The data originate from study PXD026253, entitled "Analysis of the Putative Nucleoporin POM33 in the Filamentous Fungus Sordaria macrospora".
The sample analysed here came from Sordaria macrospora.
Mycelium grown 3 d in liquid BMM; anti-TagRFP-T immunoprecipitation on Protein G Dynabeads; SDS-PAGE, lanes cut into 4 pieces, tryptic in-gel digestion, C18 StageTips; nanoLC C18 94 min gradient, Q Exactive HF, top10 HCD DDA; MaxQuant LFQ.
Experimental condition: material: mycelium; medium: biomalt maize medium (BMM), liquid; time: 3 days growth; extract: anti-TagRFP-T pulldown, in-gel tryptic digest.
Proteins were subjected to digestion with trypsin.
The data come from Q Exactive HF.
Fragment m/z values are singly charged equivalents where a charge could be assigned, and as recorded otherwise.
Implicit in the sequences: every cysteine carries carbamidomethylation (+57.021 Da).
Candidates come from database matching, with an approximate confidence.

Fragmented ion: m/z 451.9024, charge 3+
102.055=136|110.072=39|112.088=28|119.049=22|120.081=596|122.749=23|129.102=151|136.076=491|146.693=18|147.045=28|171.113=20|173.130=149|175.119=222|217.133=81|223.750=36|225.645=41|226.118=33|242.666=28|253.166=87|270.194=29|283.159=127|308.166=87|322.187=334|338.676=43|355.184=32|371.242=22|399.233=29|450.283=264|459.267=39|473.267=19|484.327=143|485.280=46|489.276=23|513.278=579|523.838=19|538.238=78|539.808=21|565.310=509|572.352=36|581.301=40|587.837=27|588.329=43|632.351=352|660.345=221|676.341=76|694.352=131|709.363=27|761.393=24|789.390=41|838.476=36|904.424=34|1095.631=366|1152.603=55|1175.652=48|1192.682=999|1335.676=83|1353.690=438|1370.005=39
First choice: LRENFEDKFR (0.99)
Theoretical neutral mass: 1352.6837 Da
Bonds covered: 8 of 9
From protein: GB1/RHD3-type G domain-containing protein (SEY1, A0A8S8ZF01)
Taxon: Sordaria macrospora
Precursor neutral mass: 1352.685 Da
Fragment ions: E immonium (102.055), R-NH3 immonium (112.088), F immonium (120.081), y1 (175.119), y3-NH3²⁺ (217.133), y3²⁺ (225.645), b2-NH3 (253.166), b2 (270.194), y4²⁺ (283.159), y2 (322.187), y5-H2O²⁺ (338.676), a3 (371.242), b3 (399.233), y3 (450.283), a4 (485.280), b4 (513.278), y4 (565.310), a5 (632.351), b5 (660.345), y5-H2O (676.341), y5 (694.352), a6 (761.393), b6 (789.390), b7 (904.424), parent (1353.690)